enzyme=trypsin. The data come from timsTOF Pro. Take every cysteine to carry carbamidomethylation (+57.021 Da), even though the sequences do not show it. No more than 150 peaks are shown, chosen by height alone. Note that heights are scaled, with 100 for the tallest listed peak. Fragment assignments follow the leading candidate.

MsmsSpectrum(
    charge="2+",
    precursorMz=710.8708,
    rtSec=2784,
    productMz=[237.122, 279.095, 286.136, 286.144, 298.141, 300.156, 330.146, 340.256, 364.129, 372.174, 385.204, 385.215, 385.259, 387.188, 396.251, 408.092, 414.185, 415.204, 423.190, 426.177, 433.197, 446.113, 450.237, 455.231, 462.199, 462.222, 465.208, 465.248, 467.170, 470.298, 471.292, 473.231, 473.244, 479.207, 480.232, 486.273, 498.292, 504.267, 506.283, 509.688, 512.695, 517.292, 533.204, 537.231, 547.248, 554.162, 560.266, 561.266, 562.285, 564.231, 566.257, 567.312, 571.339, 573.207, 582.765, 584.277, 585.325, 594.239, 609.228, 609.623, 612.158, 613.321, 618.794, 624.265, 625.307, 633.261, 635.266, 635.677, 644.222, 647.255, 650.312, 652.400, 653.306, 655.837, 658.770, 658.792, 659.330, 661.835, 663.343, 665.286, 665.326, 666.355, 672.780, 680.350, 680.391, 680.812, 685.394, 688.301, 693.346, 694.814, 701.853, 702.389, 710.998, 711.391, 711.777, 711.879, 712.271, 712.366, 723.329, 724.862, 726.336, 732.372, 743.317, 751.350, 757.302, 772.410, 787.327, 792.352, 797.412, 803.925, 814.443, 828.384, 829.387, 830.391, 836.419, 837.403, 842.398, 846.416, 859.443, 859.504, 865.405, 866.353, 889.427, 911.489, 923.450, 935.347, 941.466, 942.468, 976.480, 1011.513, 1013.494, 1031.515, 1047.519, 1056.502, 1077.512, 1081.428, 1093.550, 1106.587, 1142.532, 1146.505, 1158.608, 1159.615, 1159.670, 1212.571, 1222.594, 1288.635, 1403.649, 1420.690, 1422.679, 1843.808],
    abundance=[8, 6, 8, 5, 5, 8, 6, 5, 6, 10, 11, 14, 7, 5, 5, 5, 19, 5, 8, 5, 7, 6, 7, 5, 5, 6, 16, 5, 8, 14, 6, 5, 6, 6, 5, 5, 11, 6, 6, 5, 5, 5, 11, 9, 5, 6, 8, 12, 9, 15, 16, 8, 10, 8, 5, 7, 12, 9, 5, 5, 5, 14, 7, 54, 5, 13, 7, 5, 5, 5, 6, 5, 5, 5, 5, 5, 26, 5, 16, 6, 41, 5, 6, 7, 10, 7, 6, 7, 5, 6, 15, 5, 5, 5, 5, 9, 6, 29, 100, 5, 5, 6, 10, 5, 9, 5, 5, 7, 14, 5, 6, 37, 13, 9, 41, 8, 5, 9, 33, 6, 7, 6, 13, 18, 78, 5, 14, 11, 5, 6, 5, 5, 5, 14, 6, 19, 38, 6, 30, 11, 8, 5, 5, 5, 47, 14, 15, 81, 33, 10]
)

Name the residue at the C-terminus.
Lysine, K.

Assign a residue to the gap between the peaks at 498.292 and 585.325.
The difference is 87.033, which corresponds to serine (S), residue mass 87.032.

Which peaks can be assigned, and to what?
423.190,y3
537.231,y4
624.265,y5
723.329,y6
836.419,y7
923.450,y8
462.222,y8 2+
1093.550,y10
1222.594,y11
385.204,b4
498.292,b5
585.325,b6
473.231,y4-CH4SO
560.266,y5-CH4SO
659.330,y6-CH4SO
567.312,b6-H2O
680.391,b7-H2O
470.298,a5
701.853,p-H2O 2+
300.156,internal EGL
387.188,internal EGLS

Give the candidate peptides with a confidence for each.
VVEGLSIVSNM[Oxidation]EK
P(correct): 0.99

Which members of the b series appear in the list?
b4, b5 and b6.

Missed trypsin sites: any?
It has none.